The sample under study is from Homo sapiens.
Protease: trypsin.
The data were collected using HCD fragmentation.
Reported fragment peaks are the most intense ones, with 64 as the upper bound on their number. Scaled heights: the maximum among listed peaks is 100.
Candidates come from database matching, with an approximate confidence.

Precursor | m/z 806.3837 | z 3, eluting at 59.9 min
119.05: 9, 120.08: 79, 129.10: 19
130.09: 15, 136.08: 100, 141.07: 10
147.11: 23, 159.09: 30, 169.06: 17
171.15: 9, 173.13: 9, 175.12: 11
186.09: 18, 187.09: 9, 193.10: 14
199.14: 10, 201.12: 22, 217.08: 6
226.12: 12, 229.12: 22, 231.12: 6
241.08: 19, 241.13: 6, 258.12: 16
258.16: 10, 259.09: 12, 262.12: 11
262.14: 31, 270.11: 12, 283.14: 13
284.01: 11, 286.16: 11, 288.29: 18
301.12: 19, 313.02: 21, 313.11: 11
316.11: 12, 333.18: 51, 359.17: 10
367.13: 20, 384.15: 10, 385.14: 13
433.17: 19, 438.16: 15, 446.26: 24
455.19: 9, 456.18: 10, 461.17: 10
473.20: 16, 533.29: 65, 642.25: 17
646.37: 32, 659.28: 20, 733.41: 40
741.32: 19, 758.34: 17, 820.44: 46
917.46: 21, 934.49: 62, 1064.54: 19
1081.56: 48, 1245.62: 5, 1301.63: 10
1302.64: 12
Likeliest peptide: ANDTAWVVEEGYFNSSLSLADK at M+1, probability 0.90
PTMs: none
Elemental formula: C107H158N26O38
Calculated mass: 2415.1230 Da
Organism: Homo sapiens
Stretches of unproven order: A1-N2, T4-A5, V8-E10, G11-Y12
Peaks accounted for:
120.08 → imm(F)
129.10 → y1-H2O
130.09 → y1-NH3
136.08 → imm(Y)
147.11 → y1
159.09 → imm(W)
169.06 → b2-NH3
171.15 → internal VV-CO
173.13 → internal SL-CO
186.09 → b2
199.14 → internal VV
201.12 → internal SL
217.08 → internal DT
229.12 → internal VE
241.08 → internal EE-H2O
258.12 → internal AW
258.16 → internal WV-CO
259.09 → internal EE
262.12 → internal FN
262.14 → y2
286.16 → internal WV
301.12 → b3
316.11 → internal EEG
333.18 → y3
359.17 → internal TAW
384.15 → b4-H2O
385.14 → b4-NH3
446.26 → y4
455.19 → b5-H2O
456.18 → b5-NH3
473.20 → b5
533.29 → y5
646.37 → y6
659.28 → b6
733.41 → y7
741.32 → b7-NH3
758.34 → b7
820.44 → y8
917.46 → y9-NH3
934.49 → y9
1064.54 → y10-NH3
1081.56 → y10
1301.63 → y12
1302.64 → y12 13C